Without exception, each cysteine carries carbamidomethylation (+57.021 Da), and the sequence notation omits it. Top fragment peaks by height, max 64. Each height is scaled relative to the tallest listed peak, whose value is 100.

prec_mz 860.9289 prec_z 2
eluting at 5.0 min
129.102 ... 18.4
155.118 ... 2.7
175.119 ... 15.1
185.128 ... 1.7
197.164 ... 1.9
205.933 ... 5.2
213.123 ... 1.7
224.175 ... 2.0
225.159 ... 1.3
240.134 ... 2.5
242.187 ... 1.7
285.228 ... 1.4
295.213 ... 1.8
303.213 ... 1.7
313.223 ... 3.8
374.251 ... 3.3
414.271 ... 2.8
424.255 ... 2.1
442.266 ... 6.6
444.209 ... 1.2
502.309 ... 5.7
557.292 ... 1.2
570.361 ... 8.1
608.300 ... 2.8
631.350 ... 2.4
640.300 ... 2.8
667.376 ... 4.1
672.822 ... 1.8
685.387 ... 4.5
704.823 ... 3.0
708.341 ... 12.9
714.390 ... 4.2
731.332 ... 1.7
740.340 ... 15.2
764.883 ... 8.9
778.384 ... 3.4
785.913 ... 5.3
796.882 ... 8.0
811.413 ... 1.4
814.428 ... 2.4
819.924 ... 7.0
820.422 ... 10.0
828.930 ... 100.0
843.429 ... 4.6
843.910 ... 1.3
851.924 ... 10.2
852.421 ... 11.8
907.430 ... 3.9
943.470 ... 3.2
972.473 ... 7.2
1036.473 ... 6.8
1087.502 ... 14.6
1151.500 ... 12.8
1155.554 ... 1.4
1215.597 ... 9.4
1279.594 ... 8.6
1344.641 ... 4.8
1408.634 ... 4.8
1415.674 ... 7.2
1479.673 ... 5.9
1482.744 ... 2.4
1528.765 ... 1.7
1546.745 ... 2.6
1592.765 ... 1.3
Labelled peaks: {"175.119": "y1", "185.128": "int. LA", "224.175": "b2-18", "225.159": "b2-17", "242.187": "b2", "285.228": "a3", "295.213": "b3-18", "303.213": "y2", "313.223": "b3", "374.251": "y3", "414.271": "a4", "424.255": "b4-18", "442.266": "b4", "444.209": "int. AEKD", "502.309": "y4", "570.361": "b5", "608.300": "y10-64^2", "631.350": "y5", "640.300": "y10^2", "667.376": "b6-18", "672.822": "y11-64^2", "685.387": "b6", "704.823": "y11^2", "708.341": "y12-64^2", "714.390": "y6-64", "731.332": "y12-18^2", "740.340": "y12^2", "764.883": "y13-64^2", "778.384": "y6", "796.882": "y13^2", "814.428": "b7", "828.930": "parent-64^2", "843.429": "y7-64", "851.924": "parent-18^2", "852.421": "parent-17^2", "907.430": "y7", "943.470": "b8", "972.473": "y8-64", "1036.473": "y8", "1087.502": "y9-64", "1151.500": "y9", "1155.554": "b10-64", "1215.597": "y10-64", "1279.594": "y10", "1344.641": "y11-64", "1408.634": "y11", "1415.674": "y12-64", "1479.673": "y12", "1482.744": "b13-64", "1528.765": "y13-64", "1546.745": "b13", "1592.765": "y13"}
Peptide: KLAEKDEEM[Oxidation]EQAKR - 99%
Modifications: oxidation on M9; Explained intensity: 86%; Bonds covered: 13 of 13; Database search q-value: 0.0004; Observed mass: 1719.843 Da

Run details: Taxon: Mus musculus. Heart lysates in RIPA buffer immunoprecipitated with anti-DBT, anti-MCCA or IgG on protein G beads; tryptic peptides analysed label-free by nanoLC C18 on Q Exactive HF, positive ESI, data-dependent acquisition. Experimental condition: treatment: IgG control pull-down. The proteins were cleaved with trypsin. Spectra were acquired by HCD fragmentation.